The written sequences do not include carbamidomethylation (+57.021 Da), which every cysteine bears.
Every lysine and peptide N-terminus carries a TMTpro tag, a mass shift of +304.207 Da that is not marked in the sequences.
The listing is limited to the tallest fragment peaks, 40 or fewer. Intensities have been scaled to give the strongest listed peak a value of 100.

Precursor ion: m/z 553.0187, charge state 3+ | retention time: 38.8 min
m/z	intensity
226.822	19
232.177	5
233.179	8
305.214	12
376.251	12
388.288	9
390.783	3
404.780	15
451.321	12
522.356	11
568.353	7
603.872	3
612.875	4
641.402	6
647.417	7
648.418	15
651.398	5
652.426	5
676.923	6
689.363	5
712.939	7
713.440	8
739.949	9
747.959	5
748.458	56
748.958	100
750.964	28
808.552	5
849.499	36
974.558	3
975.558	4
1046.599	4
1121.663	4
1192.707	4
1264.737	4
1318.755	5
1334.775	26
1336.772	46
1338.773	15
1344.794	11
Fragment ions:
m/z 451.321: y1
m/z 522.356: y2
m/z 651.398: y3
m/z 748.458: y4
m/z 849.499: y5
m/z 641.402: y6++
m/z 376.251: b1
m/z 808.552: b2
m/z 404.780: b2++
m/z 568.353: b5++
m/z 603.872: b6++
m/z 305.214: whole tag
Sequences that fit: {"AKTPEAK": 0.99}
Modifications: only the fixed ones
Calculated monoisotopic mass: 1656.0392 Da
Error: -3.0 ppm
Matched intensity: 33%
Backbone bonds with an ion: 6 of 6
From protein: Helicase/UvrB N-terminal domain-containing protein (AZI86_05235, A0A150WPU7)
Location: 505-511

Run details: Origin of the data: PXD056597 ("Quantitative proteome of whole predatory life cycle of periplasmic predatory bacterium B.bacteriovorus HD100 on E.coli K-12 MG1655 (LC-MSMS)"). Biological source: Bdellovibrio bacteriovorus HD100. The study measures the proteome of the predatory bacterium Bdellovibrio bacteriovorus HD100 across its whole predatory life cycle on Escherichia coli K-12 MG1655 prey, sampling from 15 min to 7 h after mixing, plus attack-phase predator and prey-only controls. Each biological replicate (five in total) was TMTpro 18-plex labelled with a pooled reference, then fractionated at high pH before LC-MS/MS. Conditions of this sample: strain: HD100 and K-12 MG1655; material: cell pellet; genotype: wild type; medium: Ca/HEPES buffer. The proteins were cleaved with trypsin. What were the spectra measured on? Orbitrap Fusion Lumos.